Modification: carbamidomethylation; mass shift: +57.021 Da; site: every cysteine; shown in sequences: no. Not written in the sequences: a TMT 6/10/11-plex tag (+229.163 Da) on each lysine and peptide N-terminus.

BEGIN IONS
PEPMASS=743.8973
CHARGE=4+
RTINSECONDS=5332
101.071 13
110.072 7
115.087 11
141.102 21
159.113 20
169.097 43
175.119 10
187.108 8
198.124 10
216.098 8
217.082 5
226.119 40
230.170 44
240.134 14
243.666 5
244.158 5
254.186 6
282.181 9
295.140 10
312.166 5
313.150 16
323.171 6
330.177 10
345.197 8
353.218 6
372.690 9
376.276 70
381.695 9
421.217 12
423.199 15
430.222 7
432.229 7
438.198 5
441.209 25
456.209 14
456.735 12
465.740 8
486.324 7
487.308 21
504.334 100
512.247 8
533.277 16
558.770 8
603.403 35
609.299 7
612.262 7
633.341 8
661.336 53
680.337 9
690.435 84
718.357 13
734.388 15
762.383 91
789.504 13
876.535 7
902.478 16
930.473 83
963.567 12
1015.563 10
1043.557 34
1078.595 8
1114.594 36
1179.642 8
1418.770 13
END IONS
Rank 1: DSTQTPAIAPQSQPAATDSSVSVQK
Reliability: 99%
Chemical formula: C120[13C]8H212N32[15N]2O46
Error: +3.3 ppm
Share of listed intensity explained: 85%
Bond coverage: 18 of 24
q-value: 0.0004
Organism: Mus musculus
Measured neutral mass: 2971.560 Da
Ions assigned: 101.071 -> Q immonium, 141.102 -> internal PA-28, 159.113 -> internal SV-28, 169.097 -> internal PA, 187.108 -> internal SV, 198.124 -> internal PQ-28, 216.098 -> internal QS, 217.082 -> internal TD, 226.119 -> internal PQ, 230.170 -> whole tag, 240.134 -> internal PAA, 244.158 -> y2-17^2, 282.181 -> internal PAI, 295.140 -> internal PQS-18, 313.150 -> internal PQS, 345.197 -> b1, 353.218 -> internal PAIA, 376.276 -> y1, 432.229 -> b2, 441.209 -> internal PQSQ, 456.209 -> internal PAATD, 486.324 -> y2-18, 487.308 -> y2-17, 504.334 -> y2, 533.277 -> b3, 603.403 -> y3, 609.299 -> internal PQSQPA, 633.341 -> a4, 661.336 -> b4, 690.435 -> y4, 734.388 -> a5, 762.383 -> b5, 789.504 -> y5, 876.535 -> y6, 902.478 -> a7, 930.473 -> b7, 963.567 -> y7, 1015.563 -> a8, 1043.557 -> b8, 1078.595 -> y8, 1114.594 -> b9, 1179.642 -> y9, 1418.770 -> y12

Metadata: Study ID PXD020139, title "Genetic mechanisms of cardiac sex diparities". Sample: Mus musculus. The study examines sex differences in mouse heart proteomes across the genetically diverse Collaborative Cross founder strains, in four core genotypes mice separating hormonal from chromosomal effects, and in embryonic day 9.5 hearts. Adult hearts were quantified with TMT 10-plex sets mixing sexes and strains or genotypes; embryonic hearts were analysed label-free. Sample conditions: material: heart; mixed conditions: sexes and strains or genotypes in one TMT set; fraction: 3. Digestion protease: trypsin. Tandem mass spectra were obtained on Q Exactive HF by means of HCD fragmentation.